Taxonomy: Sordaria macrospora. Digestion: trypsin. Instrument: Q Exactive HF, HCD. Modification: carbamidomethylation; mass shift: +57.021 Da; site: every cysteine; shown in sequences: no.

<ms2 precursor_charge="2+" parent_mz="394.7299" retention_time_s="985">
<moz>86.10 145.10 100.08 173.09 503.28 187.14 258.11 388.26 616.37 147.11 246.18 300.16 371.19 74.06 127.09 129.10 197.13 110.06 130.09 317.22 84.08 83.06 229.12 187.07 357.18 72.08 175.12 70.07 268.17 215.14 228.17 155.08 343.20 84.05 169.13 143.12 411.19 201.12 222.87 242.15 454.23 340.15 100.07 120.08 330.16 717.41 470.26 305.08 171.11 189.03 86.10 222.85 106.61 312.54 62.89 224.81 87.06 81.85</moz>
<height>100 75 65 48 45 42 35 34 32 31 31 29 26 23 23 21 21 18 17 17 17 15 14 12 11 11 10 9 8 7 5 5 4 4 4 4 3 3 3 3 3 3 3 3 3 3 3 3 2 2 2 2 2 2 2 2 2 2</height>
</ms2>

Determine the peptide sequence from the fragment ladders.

The 2+ precursor at m/z 394.7299 corresponds to a neutral mass of 787.445 Da.

y ions: C-terminus first, starting mass water plus a proton (19.018):
y1 147.11: +128.09 = K
y2 246.18: +99.07 = V
y3 317.22: +71.04 = A
y4 388.26: +71.04 = A
y5 503.28: +115.02 = D
y6 616.37: +113.09 = L/I
y7 717.41: +101.04 = T
Last y ion to MH+: 71.04 = A

Match = ATLDAAVK, mass (calc.) = 787.444 Da. Note that the steps do not separate L from I.

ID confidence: 0.99
Peaks accounted for:
* 72.08 = Imm-V
* 74.06 = Imm-T
* 84.08 = Imm-K-NH3
* 86.10 = Imm-L/I
* 129.10 = y(1)-H2O
* 130.09 = y(1)-NH3
* 143.12 = int AV-CO
* 145.10 = a(2)
* 147.11 = y(1)
* 155.08 = b(2)-H2O
* 171.11 = int AV
* 173.09 = b(2)
* 187.07 = int DA
* 187.14 = int TL-CO
* 197.13 = int TL-H2O
* 201.12 = int LD-CO
* 215.14 = int TL
* 228.17 = y(2)-H2O
* 229.12 = int LD
* 242.15 = int AAV
* 246.18 = y(2)
* 258.11 = int DAA
* 268.17 = b(3)-H2O
* 300.16 = int LDA
* 317.22 = y(3)
* 330.16 = int TLD
* 357.18 = int DAAV
* 371.19 = int LDAA
* 388.26 = y(4)
* 454.23 = b(5)-H2O
* 503.28 = y(5)
* 616.37 = y(6)
* 717.41 = y(7)